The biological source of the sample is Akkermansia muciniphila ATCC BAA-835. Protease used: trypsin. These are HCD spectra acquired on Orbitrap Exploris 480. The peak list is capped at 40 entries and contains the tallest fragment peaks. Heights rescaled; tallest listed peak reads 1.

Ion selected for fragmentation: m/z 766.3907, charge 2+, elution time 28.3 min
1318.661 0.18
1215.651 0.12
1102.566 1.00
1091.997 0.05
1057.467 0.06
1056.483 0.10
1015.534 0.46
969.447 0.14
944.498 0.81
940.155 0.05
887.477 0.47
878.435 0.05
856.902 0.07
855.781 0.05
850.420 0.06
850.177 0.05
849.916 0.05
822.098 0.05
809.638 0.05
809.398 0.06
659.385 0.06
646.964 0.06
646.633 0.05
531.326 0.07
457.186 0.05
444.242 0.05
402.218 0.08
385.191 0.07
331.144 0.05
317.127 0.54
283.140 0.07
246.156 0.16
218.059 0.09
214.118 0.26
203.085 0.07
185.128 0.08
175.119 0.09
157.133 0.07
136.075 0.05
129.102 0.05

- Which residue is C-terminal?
  Arginine, symbol R.

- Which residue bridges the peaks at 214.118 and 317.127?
  gap=103.009; residue=cysteine (C); residue mass=103.009

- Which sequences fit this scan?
  VNCISAGPMQTLAAR (very strong, 99%)

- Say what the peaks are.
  [(157.133, "int. LA-CO"), (175.119, "y1"), (185.128, "int. LA"), (214.118, "b2"), (218.059, "int. NC"), (246.156, "y2"), (317.127, "b3"), (331.144, "int. NCI"), (444.242, "y8(2+)"), (531.326, "y5"), (659.385, "y6"), (887.477, "y8"), (944.498, "y9"), (1015.534, "y10"), (1102.566, "y11"), (1215.651, "y12"), (1318.661, "y13")]

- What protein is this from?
  Enoyl-[acyl-carrier-protein] reductase [NADH] (Amuc_1642, B2UM18), residues 188 to 202.

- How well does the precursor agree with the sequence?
  Calc. m/z 766.3896, error +1.4 ppm.

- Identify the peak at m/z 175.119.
  m/z 175.119 = y1; the last residue (R), charge 1+.

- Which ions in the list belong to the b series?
  b2 and b3.